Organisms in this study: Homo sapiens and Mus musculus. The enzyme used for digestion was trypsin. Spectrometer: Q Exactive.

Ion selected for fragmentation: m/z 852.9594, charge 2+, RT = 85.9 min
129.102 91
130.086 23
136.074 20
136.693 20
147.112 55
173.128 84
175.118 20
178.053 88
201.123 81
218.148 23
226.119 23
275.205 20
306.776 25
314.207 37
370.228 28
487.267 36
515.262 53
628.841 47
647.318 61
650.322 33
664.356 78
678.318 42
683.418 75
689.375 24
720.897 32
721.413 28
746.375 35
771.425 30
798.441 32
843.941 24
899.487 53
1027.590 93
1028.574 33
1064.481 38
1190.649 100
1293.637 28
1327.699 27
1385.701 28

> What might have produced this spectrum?
YTLHYKTDAPLNIR, probability 99%

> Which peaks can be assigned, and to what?
136.074 -> imm(Y), 175.118 -> y1, 487.267 -> a4, 515.262 -> b4, 650.322 -> a5, 664.356 -> y11 2+, 678.318 -> b5, 683.418 -> y6, 720.897 -> y12 2+, 771.425 -> y13 2+, 798.441 -> y7, 843.941 -> prec-H2O 2+, 899.487 -> y8, 1027.590 -> y9, 1190.649 -> y10, 1327.699 -> y11

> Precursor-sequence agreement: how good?
Theoretical m/z 852.9570; mass error +2.8 ppm.

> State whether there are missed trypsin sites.
Uncut after K6; total 1.